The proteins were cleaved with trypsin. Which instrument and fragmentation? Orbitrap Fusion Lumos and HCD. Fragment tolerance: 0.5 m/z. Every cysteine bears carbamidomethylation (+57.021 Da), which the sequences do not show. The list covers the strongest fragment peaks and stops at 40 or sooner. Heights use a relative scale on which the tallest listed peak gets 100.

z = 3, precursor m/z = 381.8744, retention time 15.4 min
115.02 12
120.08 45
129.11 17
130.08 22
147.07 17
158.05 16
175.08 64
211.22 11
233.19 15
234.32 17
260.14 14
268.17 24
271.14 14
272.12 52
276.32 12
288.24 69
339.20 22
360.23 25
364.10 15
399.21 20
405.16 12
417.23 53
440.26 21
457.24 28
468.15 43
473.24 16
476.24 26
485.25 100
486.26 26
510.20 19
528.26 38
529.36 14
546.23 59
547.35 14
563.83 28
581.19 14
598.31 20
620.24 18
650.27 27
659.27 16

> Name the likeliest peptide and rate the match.
1. QRAELEELR	0.99

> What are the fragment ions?
158.05 = y1-NH3, 175.08 = y1, 268.17 = b2-NH3, 271.14 = y2-NH3, 288.24 = y2, 339.20 = b3-NH3 or y8^3+, 364.10 = b6^2+, 399.21 = y3-H2O, 417.23 = y3, 476.24 = b8-H2O^2+, 485.25 = b4 or b8^2+, 546.23 = y4, 547.35 = y4 M+1, 598.31 = b5, 659.27 = y5